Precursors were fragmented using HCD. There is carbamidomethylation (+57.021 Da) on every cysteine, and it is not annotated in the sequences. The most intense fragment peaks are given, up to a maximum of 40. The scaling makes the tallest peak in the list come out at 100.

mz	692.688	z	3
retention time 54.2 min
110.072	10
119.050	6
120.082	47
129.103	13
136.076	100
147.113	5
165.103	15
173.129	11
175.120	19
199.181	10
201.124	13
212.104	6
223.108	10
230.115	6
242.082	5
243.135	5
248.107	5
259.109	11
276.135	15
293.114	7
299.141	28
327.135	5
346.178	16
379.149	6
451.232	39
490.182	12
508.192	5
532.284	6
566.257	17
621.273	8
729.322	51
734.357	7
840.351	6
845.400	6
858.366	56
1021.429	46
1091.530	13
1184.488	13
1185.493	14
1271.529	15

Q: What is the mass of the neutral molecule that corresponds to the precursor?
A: 2075.042 Da, i.e. (m/z − 1.00728) × 3.

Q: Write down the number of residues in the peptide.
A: The peptide is 16 residues long.

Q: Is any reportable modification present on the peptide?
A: No modification to report.

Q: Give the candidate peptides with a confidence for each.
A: LLTVHKLSYYEYDFER (confidence 99%)

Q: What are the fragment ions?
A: 175.120 (y1+ +R) | 451.232 (y3+ +FE) | 566.257 (y4+ +D) | 729.322 (y5+ +Y) | 858.366 (y6+ +E) | 1021.429 (y7+ +Y) | 1184.488 (y8+ +Y) | 1271.529 (y9+ +S) | 840.351 (y6-H2O+) | 199.181 (a2+) | 173.129 (TV-CO internal) | 201.124 (TV internal) | 293.114 (YE internal) | 299.141 (YY-CO internal) | 327.135 (YY internal) | 110.072 (imm H) | 120.082 (imm F) | 136.076 (imm Y) | 1185.493 (y8+ isotope)